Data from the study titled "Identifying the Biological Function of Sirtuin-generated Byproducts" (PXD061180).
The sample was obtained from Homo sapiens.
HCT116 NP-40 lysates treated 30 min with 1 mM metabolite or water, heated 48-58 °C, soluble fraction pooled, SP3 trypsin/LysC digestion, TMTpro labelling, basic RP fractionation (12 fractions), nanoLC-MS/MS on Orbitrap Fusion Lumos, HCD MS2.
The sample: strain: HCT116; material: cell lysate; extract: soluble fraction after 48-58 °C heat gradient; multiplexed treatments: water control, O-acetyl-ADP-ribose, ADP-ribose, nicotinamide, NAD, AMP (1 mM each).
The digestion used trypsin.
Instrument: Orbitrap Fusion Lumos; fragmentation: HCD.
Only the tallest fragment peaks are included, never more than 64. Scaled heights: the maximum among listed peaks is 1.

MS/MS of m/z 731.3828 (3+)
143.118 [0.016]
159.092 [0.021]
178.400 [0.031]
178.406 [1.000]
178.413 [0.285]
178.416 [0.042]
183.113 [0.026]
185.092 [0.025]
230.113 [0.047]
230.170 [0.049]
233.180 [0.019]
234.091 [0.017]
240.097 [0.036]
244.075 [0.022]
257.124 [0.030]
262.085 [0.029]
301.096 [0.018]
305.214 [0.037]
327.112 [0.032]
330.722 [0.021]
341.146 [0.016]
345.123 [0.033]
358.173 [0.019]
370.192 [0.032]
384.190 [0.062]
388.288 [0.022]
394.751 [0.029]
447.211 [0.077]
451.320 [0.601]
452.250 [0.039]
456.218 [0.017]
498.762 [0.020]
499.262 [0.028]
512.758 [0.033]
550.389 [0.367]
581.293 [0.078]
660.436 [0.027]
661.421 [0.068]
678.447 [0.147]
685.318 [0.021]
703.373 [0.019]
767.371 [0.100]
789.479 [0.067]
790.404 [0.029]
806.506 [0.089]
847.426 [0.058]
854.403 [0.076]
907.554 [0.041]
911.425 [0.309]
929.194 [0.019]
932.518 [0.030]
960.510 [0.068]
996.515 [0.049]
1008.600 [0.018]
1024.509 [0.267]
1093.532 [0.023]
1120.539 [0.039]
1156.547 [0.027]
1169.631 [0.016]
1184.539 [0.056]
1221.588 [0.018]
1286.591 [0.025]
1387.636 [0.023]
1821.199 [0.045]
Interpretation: [+304.2071]-M[+15.9949]EWSGIC[+57.0215]TTQQVK[+304.2071] (confidence 99%)
Mods: a TMTpro tag on the N-terminus, oxidation on M1, carbamidomethylation on C7 and a TMTpro tag on K13
Theoretical neutral mass: 2191.1263 Da
Precursor mass error: +0.1 ppm
Matched intensity: 57%
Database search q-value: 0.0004
From protein: General transcription factor 3C polypeptide 4 (GTF3C4, Q9UKN8)
Residues: 251-263
Organism: Homo sapiens
Precursor neutral mass: 2191.127 Da
Residues the ladder does not order: none
Labelled peaks:
143.118 [0.016] [?]
159.092 [0.021] [imm. W]
178.400 [0.031] [?]
178.406 [1.000] [?]
178.413 [0.285] [?]
178.416 [0.042] [?]
183.113 [0.026] [?]
185.092 [0.025] [?]
230.113 [0.047] [internal TQ]
230.170 [0.049] [?]
233.180 [0.019] [?]
234.091 [0.017] [internal C[+57.0215]T-CO]
240.097 [0.036] [?]
244.075 [0.022] [internal C[+57.0215]T-H2O]
257.124 [0.030] [internal QQ]
262.085 [0.029] [internal C[+57.0215]T]
301.096 [0.018] [?]
305.214 [0.037] [intact tag]
327.112 [0.032] [?]
330.722 [0.021] [?]
341.146 [0.016] [?]
345.123 [0.033] [?]
358.173 [0.019] [internal TQQ]
370.192 [0.032] [?]
384.190 [0.062] [?]
388.288 [0.022] [?]
394.751 [0.029] [?]
447.211 [0.077] [?]
451.320 [0.601] [y1]
452.250 [0.039] [b1]
456.218 [0.017] [?]
498.762 [0.020] [?]
499.262 [0.028] [?]
512.758 [0.033] [?]
550.389 [0.367] [y2]
581.293 [0.078] [b2]
660.436 [0.027] [y3-H2O]
661.421 [0.068] [y3-NH3]
678.447 [0.147] [y3]
685.318 [0.021] [?]
703.373 [0.019] [b3-CH4SO]
767.371 [0.100] [b3]
789.479 [0.067] [y4-NH3]
790.404 [0.029] [b4-CH4SO]
806.506 [0.089] [y4]
847.426 [0.058] [b5-CH4SO]
854.403 [0.076] [b4]
907.554 [0.041] [y5]
911.425 [0.309] [b5]
929.194 [0.019] [?]
932.518 [0.030] [?]
960.510 [0.068] [b6-CH4SO]
996.515 [0.049] [a6]
1008.600 [0.018] [y6]
1024.509 [0.267] [b6]
1093.532 [0.023] [?]
1120.539 [0.039] [b7-CH4SO]
1156.547 [0.027] [a7]
1169.631 [0.016] [?]
1184.539 [0.056] [b7]
1221.588 [0.018] [b8-CH4SO]
1286.591 [0.025] [?]
1387.636 [0.023] [?]
1821.199 [0.045] [?]